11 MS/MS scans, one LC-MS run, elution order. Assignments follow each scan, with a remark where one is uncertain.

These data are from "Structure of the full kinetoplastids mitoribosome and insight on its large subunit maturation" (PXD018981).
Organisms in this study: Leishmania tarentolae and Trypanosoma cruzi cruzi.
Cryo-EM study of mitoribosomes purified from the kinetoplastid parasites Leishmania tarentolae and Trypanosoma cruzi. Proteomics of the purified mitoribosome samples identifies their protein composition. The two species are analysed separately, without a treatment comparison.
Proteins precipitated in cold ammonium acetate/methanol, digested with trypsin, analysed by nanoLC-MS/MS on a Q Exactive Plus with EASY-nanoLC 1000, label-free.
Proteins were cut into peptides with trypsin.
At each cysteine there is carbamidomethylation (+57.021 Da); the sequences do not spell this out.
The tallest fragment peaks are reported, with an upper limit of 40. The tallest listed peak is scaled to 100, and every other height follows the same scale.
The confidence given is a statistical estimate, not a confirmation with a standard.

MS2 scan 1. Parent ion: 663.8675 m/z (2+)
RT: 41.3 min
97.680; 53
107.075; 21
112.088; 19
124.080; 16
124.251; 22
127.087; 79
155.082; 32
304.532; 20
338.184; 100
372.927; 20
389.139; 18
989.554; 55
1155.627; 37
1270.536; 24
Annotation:
y2: 338.18
b2: 155.08
b10: 989.55
y10-NH3: 1155.63
a2: 127.09
imm R-NH3: 112.09
Best candidate: GPPGLRPGKEYR - tentative

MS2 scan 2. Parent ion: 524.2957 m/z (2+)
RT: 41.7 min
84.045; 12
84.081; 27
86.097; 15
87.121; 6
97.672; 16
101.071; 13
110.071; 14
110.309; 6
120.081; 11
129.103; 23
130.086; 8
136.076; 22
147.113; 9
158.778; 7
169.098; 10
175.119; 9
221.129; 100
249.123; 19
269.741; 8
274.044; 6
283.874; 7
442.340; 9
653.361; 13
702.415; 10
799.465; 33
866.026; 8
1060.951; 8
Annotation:
y1: 147.11
y6: 702.42
y7: 799.47
b2: 249.12
y1-H2O: 129.10
y1-NH3: 130.09
a2: 221.13
int. PA: 169.10
int. PAENKI: 653.36
imm E-H2O: 84.05
imm K-NH3: 84.08
imm L/I: 86.10
imm F: 120.08
Best candidate: TFPAENKIK - good

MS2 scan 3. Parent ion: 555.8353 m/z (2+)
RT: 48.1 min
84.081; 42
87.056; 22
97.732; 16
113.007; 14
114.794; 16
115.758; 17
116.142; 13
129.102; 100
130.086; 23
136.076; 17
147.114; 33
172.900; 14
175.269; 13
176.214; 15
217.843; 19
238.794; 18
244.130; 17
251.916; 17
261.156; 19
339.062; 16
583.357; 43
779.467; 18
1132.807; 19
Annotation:
y1: 147.11
y2: 261.16
b5: 583.36
b7: 779.47
y1-H2O: 129.10
y1-NH3: 130.09
y2-NH3: 244.13
imm K-NH3: 84.08
imm N: 87.06
Best candidate: DRVIVPVANK - good

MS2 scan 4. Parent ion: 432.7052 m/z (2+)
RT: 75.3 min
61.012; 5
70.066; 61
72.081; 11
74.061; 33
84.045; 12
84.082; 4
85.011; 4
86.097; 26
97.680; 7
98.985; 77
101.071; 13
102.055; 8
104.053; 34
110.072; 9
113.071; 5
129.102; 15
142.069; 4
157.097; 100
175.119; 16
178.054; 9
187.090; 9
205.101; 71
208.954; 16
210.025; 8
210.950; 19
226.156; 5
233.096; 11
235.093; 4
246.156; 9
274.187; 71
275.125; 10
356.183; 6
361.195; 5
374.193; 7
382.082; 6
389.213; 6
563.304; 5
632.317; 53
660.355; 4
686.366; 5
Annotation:
y1: 175.12
y2: 274.19
y3: 389.21
y5: 632.32
b2: 233.10
a1: 74.06
a2: 205.10
imm V: 72.08
imm M: 104.05
Best candidate: TMGWDVR - firm

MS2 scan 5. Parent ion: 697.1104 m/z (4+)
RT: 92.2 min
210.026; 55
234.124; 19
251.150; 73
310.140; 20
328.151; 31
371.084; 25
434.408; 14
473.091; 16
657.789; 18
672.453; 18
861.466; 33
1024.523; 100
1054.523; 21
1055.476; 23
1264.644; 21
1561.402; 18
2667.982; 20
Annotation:
y7: 861.47
y8: 1024.52
b2: 251.15
b12: 1264.64
int. PTE-H2O: 310.14
int. PTE: 328.15
Best candidate: LHTAGRTDMAPLPTEAVYDTEQLKK - tentative

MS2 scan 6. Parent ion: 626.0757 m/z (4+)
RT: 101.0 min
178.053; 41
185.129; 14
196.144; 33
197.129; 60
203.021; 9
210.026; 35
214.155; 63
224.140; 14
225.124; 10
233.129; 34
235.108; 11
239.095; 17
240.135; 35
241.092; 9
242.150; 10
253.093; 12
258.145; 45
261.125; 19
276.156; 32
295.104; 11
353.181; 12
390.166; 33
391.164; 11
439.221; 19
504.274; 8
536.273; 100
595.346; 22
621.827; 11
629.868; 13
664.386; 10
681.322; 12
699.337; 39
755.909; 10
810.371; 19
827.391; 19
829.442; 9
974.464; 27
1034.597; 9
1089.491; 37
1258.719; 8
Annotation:
y2: 276.16
y3: 439.22
y4: 536.27
y5: 699.34
y6: 827.39
y7: 974.46
y8: 1089.49
b2: 242.15
y2-H2O: 258.15
y5-H2O: 681.32
y6-NH3: 810.37
b2-H2O: 224.14
b2-NH3: 225.12
b3-H2O: 353.18
b5-NH3: 595.35
b11-NH3: 1258.72
b11-NH3^2+: 629.87
b13-NH3^2+: 755.91
b14-NH3^2+: 829.44
a2: 214.16
parent-NH3^4+: 621.83
int. AL: 185.13
int. YP-CO: 233.13
int. HD: 253.09
int. YP: 261.13
int. PYE: 390.17
int. DFQ: 391.16
Best candidate: QIEKLPRPEALHDFQYPYEK - good

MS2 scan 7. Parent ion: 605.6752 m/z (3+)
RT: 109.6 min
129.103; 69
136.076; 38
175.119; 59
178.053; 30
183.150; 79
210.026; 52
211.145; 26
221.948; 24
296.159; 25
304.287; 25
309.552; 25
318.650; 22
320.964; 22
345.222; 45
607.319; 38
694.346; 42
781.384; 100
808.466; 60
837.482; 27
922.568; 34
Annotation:
y1: 175.12
y3: 345.22
y5: 607.32
y6: 694.35
y7: 781.38
b2: 211.15
a2: 183.15
Best candidate: LPITRPSGVISSFDAVR - good

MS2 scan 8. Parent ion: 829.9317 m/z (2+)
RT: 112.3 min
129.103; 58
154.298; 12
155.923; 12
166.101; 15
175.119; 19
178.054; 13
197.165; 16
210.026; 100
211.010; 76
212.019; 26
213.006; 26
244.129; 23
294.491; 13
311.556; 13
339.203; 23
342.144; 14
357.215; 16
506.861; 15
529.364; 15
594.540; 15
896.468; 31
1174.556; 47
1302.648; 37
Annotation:
y1: 175.12
y7: 896.47
y9: 1174.56
y10: 1302.65
b2: 244.13
b3: 357.22
b3-H2O: 339.20
Best candidate: DKLKYDFQDLAFR - good

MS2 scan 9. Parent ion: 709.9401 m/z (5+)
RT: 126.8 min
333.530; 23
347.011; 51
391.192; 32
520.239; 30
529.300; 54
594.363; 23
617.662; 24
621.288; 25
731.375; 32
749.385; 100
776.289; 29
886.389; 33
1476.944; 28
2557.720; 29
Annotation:
y3: 391.19
y4: 520.24
y5: 621.29
b5: 529.30
b7: 749.39
b7-H2O: 731.38
Best candidate: KTLADYGIDEFTRIDAIEENDHLQHTESER - tentative

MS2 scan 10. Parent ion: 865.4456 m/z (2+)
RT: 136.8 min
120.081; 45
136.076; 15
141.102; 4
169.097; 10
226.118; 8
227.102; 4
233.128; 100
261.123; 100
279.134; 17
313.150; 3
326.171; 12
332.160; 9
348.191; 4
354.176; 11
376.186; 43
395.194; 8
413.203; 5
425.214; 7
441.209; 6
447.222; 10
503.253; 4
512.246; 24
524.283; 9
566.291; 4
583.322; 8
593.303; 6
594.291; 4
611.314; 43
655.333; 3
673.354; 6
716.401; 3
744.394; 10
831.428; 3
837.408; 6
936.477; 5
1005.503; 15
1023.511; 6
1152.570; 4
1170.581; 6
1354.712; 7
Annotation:
y2: 279.13
y3: 376.19
y4: 447.22
b3: 313.15
b4: 441.21
b5: 512.25
b6: 611.31
b8: 837.41
b9: 936.48
b10: 1023.51
b11: 1170.58
y2-H2O: 261.12
b6-H2O: 593.30
b6-NH3: 594.29
b10-H2O: 1005.50
b11-H2O: 1152.57
a6: 583.32
int. AP-CO: 141.10
int. AP: 169.10
int. PQ: 226.12
int. PE: 227.10
int. VPE: 326.17
int. APY: 332.16
int. SFL: 348.19
int. PQQ: 354.18
int. PEVS: 413.20
int. PQQA: 425.21
int. PQQAV: 524.28
int. PEVSFL: 673.35
imm F: 120.08
imm Y: 136.08
Best candidate: SPQQAVPEVSFLAPYP - firm

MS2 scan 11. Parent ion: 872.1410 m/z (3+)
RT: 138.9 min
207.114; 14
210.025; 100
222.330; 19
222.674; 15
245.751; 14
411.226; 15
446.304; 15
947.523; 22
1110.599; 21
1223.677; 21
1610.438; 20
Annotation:
b8: 947.52
b9: 1110.60
b10: 1223.68
Best candidate: IDYKNSLIYLPTLIDADVGTYVK - tentative